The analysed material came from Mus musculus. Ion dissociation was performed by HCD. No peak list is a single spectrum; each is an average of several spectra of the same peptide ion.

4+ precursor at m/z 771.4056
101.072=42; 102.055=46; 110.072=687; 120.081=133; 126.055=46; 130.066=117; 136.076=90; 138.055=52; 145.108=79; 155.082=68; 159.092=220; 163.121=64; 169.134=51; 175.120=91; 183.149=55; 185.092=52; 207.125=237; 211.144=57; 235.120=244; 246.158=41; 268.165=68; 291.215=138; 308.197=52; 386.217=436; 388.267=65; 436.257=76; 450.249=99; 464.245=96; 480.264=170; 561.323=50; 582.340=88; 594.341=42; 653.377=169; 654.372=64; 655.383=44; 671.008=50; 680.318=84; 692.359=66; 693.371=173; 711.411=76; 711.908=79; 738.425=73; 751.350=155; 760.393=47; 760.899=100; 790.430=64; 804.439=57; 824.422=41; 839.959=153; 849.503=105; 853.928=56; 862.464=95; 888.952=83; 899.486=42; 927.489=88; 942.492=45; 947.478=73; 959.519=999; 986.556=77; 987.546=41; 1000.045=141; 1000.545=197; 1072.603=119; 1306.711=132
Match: (+144.10)-TAS(+79.97)PVAPVHPPIQWAPHLPGLMC(+57.02)LLR (firm, 98%)
Mods: an iTRAQ 4-plex tag on the N-terminus, phosphorylation on S3 and carbamidomethylation on C23
Intensity explained: 80%
Cleavages seen: 13 of 25
Source protein: Proline-, glutamic acid- and leucine-rich protein 1 (Pelp1, Q9DBD5)
Taxon: Mus musculus
Order not shown by the fragments: A2-V5, P7-V8, P10-Q13, W14-A15, P16-H17, G20-L21, C23-L25
Fragment matches:
m/z 175.120: y1
m/z 561.323: y4
m/z 692.359: y5
m/z 862.464: y7
m/z 959.519: y8
m/z 480.264: y8(2+)
m/z 1072.603: y9
m/z 1306.711: y11
m/z 1000.045: y17(2+)
m/z 246.158: b1
m/z 680.318: b5
m/z 751.350: b6
m/z 947.478: b8
m/z 760.393: b13(2+)
m/z 888.952: b15(2+)
m/z 671.008: b17(3+)
m/z 942.492: y8-NH3
m/z 386.217: b3-H3PO4
m/z 582.340: b5-H3PO4
m/z 653.377: b6-H3PO4
m/z 849.503: b8-H3PO4
m/z 986.556: b9-H3PO4
m/z 711.411: b13-H3PO4(2+)
m/z 804.439: b14-H3PO4(2+)
m/z 839.959: b15-H3PO4(2+)
m/z 155.082: internal PG
m/z 183.149: internal PI-CO
m/z 207.125: internal HP-CO
m/z 211.144: internal PI
m/z 235.120: internal HP
m/z 268.165: internal PVA
m/z 308.197: internal PPI
m/z 436.257: internal PPIQ
m/z 693.371: internal PPIQWA
m/z 101.072: Imm-Q
m/z 110.072: Imm-H
m/z 159.092: Imm-W
m/z 145.108: whole tag
m/z 654.372: b6-H3PO4 isotope
m/z 655.383: b6-H3PO4 2nd isotope
m/z 711.908: b13-H3PO4(2+) isotope
m/z 987.546: b9-H3PO4 isotope
m/z 1000.545: y17(2+) isotope